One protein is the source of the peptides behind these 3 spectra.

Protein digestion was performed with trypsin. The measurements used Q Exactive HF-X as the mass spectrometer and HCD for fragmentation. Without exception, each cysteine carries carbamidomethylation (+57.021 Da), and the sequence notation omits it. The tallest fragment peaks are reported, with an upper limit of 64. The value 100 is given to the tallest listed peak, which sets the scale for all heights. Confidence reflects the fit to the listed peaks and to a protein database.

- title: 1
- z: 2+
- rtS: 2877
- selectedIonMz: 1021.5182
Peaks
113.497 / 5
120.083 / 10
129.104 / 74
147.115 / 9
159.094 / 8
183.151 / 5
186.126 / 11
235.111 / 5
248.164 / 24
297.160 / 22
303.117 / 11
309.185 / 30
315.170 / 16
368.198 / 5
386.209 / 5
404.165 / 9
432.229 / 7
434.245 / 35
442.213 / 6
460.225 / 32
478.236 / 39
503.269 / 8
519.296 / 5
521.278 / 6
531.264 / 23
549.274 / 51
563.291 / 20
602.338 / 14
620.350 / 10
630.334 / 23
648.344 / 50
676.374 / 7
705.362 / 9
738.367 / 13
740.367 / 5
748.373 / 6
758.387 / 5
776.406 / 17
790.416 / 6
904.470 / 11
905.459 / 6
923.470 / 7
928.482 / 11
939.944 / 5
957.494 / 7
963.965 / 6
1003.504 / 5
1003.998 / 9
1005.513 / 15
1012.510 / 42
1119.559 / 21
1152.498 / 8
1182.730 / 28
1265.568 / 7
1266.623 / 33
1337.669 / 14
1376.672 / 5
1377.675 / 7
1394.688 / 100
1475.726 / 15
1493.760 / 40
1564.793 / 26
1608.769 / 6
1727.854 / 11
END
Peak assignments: 147.115 = y1+ +K, 248.164 = y2+ +T, 434.245 = y3+ +W, 563.291 = y4+ +E, 676.374 = y5+ +L, 790.416 = y6+ +N, 904.470 = y7+ +N, 1005.513 = y8+ +T, 1119.559 = y9+ +N, 1266.623 = y10+ +F, 1337.669 = y11+ +A, 1394.688 = y12+ +G, 1493.760 = y13+ +V, 1564.793 = y14+ +A, 1727.854 = y15+ +Y, 928.482 = y16++ +K, 315.170 = b3+ +EGK, 478.236 = b4+ +Y, 549.274 = b5+ +A, 648.344 = b6+ +V, 705.362 = b7+ +G, 776.406 = b8+ +A, 923.470 = b9+ +F, 740.367 = b14++, 1608.769 = b15+ +E, 129.104 = y1-H2O+, 1376.672 = y12-H2O+, 1377.675 = y12-NH3+, 297.160 = b3-H2O+, 460.225 = b4-H2O+, 531.264 = b5-H2O+, 630.334 = b6-H2O+, 758.387 = b8-H2O+, 905.459 = b9-H2O+, 939.944 = b17-NH3++, 521.278 = a5+, 620.350 = a6+, 1012.510 = precursor-H2O++, 186.126 = int(GK), 235.111 = int(YA), 120.083 = Imm-F, 159.094 = Imm-W
Candidate peptides:
* EGKYAVGAFNTNNLEWTK | 99%

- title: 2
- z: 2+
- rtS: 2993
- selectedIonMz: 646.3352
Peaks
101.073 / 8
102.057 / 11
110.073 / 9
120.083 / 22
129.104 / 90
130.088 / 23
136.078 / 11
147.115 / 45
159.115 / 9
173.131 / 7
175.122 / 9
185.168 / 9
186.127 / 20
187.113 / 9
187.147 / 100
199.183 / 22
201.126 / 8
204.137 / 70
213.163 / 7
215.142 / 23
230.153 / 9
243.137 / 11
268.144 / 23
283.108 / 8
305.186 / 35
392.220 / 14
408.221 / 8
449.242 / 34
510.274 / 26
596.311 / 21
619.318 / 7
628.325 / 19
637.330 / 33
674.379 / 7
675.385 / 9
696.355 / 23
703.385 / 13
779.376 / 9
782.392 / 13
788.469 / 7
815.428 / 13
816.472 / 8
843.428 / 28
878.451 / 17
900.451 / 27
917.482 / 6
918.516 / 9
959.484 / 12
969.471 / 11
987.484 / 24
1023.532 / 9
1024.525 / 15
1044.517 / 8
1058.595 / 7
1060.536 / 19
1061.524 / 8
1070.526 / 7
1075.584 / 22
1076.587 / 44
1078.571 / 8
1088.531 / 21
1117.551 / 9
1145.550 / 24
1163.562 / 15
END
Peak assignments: 147.115 = y1+ +K, 204.137 = y2+ +G, 305.186 = y3+ +T, 392.220 = y4+ +S, 449.242 = y5+ +G, 596.311 = y6+ +F, 782.392 = y7+ +W, 1024.525 = y9+ +IE, 268.144 = b2+ +[-17.0265]-QR, 510.274 = b4+ +IE, 696.355 = b5+ +W, 843.428 = b6+ +F, 900.451 = b7+ +G, 987.484 = b8+ +S, 1088.531 = b9+ +T, 1145.550 = b10+ +G, 129.104 = y1-H2O+, 130.088 = y1-NH3+, 186.127 = y2-H2O+, 187.113 = y2-NH3+, 969.471 = b8-H2O+, 1070.526 = b9-H2O+, 815.428 = a6+, 959.484 = a8+, 1060.536 = a9+, 1117.551 = a10+, 637.330 = precursor-H2O++, 215.142 = int(IE-CO), 243.137 = int(IE), 101.073 = Imm-Q, 102.057 = Imm-E, 120.083 = Imm-F
Candidate peptides:
* [-17.0265]-QRIEWFGSTGK | 99%

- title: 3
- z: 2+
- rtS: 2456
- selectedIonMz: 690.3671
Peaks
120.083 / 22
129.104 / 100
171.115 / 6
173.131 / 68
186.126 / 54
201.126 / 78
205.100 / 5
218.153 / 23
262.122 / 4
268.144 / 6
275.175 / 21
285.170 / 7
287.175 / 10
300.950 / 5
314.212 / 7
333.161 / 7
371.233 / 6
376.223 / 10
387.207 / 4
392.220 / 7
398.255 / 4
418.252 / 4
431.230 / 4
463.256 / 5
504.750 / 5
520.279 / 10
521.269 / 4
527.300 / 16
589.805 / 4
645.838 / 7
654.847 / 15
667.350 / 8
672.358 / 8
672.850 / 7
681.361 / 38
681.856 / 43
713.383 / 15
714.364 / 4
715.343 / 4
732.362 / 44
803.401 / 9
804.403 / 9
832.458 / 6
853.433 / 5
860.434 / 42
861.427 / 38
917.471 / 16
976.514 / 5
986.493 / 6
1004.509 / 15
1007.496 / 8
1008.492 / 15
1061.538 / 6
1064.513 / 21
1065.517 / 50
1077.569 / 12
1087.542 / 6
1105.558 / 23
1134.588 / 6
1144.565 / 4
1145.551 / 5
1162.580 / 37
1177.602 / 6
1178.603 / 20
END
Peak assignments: 218.153 = y2+ +KA, 275.175 = y3+ +G, 376.223 = y4+ +T, 463.256 = y5+ +S, 520.279 = y6+ +G, 667.350 = y7+ +F, 853.433 = y8+ +W, 285.170 = b2+ +QR, 398.255 = b3+ +I, 527.300 = b4+ +E, 713.383 = b5+ +W, 917.471 = b7+ +FG, 1004.509 = b8+ +S, 1105.558 = b9+ +T, 1162.580 = b10+ +G, 645.838 = b11++ +K, 201.126 = y2-NH3+, 268.144 = b2-NH3+, 986.493 = b8-H2O+, 1087.542 = b9-H2O+, 1144.565 = b10-H2O+, 1145.551 = b10-NH3+, 976.514 = a8+, 1134.588 = a10+, 681.361 = precursor-H2O++, 681.856 = precursor-NH3++, 186.126 = int(GK), 205.100 = int(FG), 287.175 = int(TGK), 120.083 = Imm-F
Candidate peptides:
* QRIEWFGSTGKA | 99%
Probably co-isolated: TVIGFGAPNEGTSK (2+, m/z 689.36): 314.212 = b3+, 371.233 = b4+, 392.220 = y4+, 732.362 = y7+, 803.401 = y8+, 1007.496 = y10+, 1064.513 = y11+, 1177.602 = y12+

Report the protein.
Fructose-1,6-bisphosphate aldolase, class II (fba, A0A2R7ZQQ4, Carnobacterium divergens).

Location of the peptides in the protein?
EGKYAVGAFNTNNLEWTK (15-32), QRIEWFGSTGK (278-288), QRIEWFGSTGKA (278-289).

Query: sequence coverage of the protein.
30 out of 289 residues (10%).